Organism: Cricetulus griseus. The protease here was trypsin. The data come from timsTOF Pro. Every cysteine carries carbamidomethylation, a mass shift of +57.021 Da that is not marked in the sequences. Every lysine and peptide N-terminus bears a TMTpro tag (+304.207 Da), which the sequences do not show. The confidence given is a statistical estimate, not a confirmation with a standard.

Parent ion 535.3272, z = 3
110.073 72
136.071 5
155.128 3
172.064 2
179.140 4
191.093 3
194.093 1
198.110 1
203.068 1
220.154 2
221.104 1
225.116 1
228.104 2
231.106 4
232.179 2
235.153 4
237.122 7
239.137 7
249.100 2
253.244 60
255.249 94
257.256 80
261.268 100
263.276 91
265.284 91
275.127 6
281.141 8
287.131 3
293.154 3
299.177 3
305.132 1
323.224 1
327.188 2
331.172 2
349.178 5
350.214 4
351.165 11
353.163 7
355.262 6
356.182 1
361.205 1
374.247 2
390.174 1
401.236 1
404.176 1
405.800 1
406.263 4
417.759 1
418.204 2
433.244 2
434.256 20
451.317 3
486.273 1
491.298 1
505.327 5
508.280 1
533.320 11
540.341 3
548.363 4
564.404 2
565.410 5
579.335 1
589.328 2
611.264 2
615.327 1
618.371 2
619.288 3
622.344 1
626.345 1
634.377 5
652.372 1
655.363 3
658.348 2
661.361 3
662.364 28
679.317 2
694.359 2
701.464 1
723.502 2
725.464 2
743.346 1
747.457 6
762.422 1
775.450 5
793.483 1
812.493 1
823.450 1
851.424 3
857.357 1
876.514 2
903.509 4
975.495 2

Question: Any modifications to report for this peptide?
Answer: No, nothing to report.

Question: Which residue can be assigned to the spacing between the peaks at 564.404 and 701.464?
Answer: Here the gap is 137.060, a match for histidine (H) with its residue mass of 137.059.

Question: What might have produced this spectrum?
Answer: EVELQHIK, probability 99%

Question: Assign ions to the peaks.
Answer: imm. H at 110.073, b3 at 662.364, b1 at 434.256, b2 at 533.320, a4 at 747.457, b4 at 775.450, a3 at 634.377, a2 at 505.327, a1 at 406.263, b5 at 903.509, y1 at 451.317, y2 at 564.404, y4-NH3 at 812.493, y3 at 701.464